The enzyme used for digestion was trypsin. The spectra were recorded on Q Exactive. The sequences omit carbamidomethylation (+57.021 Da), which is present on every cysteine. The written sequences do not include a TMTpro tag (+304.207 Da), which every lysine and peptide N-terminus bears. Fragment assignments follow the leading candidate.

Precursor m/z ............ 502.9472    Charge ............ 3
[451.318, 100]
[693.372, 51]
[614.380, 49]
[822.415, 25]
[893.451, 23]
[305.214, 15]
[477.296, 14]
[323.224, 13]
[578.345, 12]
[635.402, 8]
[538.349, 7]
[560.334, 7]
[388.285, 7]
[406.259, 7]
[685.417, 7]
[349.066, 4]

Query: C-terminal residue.
Residue: lysine (K).

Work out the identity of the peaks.
whole tag: 305.214
b1: 406.259
y1: 451.318
b2: 477.296
b3-18: 560.334
b3: 578.345
y2: 614.380
y3: 685.417
b4: 693.372
b5: 822.415
b6: 893.451

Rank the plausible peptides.
TATDEAYK - 99%

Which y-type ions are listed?
y1, y2 and y3.

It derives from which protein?
Spectrin alpha chain, non-erythrocytic 1 (SPTAN1, Q13813), residues 595 to 602.

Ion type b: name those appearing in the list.
b1, b2, b3, b4, b5 and b6.